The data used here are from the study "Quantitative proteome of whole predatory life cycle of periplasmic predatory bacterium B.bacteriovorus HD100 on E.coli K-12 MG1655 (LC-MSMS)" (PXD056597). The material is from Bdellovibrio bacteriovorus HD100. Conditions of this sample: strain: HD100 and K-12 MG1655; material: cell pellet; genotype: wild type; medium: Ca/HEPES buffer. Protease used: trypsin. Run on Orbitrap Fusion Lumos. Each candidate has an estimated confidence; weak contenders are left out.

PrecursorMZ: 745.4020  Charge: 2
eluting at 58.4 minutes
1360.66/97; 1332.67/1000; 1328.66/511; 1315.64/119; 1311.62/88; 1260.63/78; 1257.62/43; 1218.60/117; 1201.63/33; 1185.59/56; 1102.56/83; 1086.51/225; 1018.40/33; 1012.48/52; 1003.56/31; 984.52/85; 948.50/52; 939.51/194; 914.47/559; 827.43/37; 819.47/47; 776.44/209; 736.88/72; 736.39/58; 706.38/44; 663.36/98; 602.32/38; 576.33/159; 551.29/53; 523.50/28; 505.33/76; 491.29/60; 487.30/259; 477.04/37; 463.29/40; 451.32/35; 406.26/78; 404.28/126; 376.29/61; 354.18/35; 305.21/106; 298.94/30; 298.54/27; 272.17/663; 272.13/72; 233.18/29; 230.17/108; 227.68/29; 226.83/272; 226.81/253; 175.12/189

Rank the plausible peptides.
[TMTpro]-VGDSIYYVNR
P(correct): 99%

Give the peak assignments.
  175.12 y1
  272.13 y2-NH3
  305.21 whole tag
  376.29 a1
  404.28 b1
  551.29 y4
  576.33 b3
  663.36 b4
  736.39 precursor-H2O²⁺
  736.88 precursor-NH3²⁺
  776.44 b5
  827.43 y6
  914.47 y7
  939.51 b6
  1012.48 y8-NH3
  1086.51 y9
  1102.56 b7
  1201.63 b8